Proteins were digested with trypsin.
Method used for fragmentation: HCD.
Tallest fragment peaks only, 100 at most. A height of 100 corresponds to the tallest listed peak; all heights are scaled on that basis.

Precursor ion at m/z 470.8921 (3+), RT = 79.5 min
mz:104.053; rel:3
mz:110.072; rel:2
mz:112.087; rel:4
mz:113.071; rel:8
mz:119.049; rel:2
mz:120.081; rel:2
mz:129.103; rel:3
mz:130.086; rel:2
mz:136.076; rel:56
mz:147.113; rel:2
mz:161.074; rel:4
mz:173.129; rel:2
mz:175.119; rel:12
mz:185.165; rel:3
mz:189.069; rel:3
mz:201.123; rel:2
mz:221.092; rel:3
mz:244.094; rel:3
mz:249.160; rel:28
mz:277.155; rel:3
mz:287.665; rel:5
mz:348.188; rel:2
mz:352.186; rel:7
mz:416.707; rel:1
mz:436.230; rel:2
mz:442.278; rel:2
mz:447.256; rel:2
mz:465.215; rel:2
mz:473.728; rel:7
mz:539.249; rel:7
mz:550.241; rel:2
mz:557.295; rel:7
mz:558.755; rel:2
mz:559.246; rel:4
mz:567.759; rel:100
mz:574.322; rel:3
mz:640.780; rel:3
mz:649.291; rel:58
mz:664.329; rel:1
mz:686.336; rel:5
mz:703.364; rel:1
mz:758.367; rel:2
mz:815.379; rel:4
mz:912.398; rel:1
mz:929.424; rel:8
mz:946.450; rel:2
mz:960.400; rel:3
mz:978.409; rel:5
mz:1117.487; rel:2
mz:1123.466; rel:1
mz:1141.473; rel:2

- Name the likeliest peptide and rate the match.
  LYGMNEEGWRR (confidence 0.99)

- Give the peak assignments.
  y1 +R = 175.119, y4 +GWR = 574.322, y4++ = 287.665, y5 +E = 703.364, y5++ = 352.186, y6++ +E = 416.707, y7 +N = 946.450, y7++ = 473.728, y8++ +M = 539.249, y9++ +G = 567.759, y10++ +Y = 649.291, b2 +LY = 277.155, b4 +GM = 465.215, y4-NH3 = 557.295, y5-NH3 = 686.336, y6-NH3 = 815.379, y7-NH3 = 929.424, y9-NH3 = 1117.487, y9-H2O++ = 558.755, y9-NH3++ = 559.246, y10-NH3++ = 640.780, a2 = 249.160, int(GM-CO) = 161.074, int(GM) = 189.069, int(YG) = 221.092, int(NE) = 244.094, immonium M = 104.053, immonium R-NH3 = 112.087, immonium Y = 136.076

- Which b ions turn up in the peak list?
  b2 and b4.

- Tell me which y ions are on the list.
  y1, y4, y5, y6, y7, y8, y9 and y10.

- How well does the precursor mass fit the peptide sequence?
  theoretical_mz=470.8909; error=+2.4 ppm.

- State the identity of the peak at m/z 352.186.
  The peak at m/z 352.186 is assigned to y5++, which represents the last 5 residues (EGWRR), charge 2+.